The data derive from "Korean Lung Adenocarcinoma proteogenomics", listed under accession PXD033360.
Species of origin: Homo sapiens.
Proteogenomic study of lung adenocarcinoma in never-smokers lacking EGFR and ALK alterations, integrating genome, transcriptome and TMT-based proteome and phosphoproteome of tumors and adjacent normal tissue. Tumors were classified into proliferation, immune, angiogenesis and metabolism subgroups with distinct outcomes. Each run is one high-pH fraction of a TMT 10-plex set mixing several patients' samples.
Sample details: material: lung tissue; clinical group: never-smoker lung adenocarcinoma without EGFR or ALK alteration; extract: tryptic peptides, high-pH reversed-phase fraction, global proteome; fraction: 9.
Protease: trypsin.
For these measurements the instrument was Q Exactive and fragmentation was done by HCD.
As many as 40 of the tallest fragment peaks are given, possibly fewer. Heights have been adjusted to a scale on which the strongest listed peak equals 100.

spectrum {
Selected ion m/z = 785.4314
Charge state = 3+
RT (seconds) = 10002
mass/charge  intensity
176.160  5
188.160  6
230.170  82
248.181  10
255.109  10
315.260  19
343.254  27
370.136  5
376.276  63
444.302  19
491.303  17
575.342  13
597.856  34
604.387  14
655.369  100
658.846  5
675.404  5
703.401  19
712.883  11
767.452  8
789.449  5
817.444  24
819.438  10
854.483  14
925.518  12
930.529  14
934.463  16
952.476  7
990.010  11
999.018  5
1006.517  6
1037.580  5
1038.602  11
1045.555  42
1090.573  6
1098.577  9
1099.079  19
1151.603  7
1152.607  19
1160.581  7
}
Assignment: [TMT6plex]-LTMQNLN[Deamidated]DRLASYLDK[TMT6plex]
Confidence: likely, 70%
Other contenders: [TMT6plex]-ITMQNLN[Deamidated]DRLASYLDK[TMT6plex] - long shot, 30%
The sequence fits with Ile and with Leu.
Fragment assignments, taking the likeliest candidate: 655.369 (y(9)²⁺), 230.170 (whole tag), 376.276 (y(1)), 1045.555 (b(7)), 597.856 (y(8)²⁺), 343.254 (b(1)), 817.444 (b(5)), 444.302 (b(2)), 703.401 (b(4)), 315.260 (a(1)), 491.303 (y(2)), 854.483 (y(5)), 930.529 (b(6)), 604.387 (y(3)), 575.342 (b(3)), 925.518 (y(6)), 990.010 (b(15)²⁺), 712.883 (y(10)²⁺), 1038.602 (y(7)), 767.452 (y(4)), 1160.581 (b(8)), 1006.517 (y(15)²⁺), 675.404 (a(4)), 789.449 (a(5)), 658.846 (b(9)²⁺)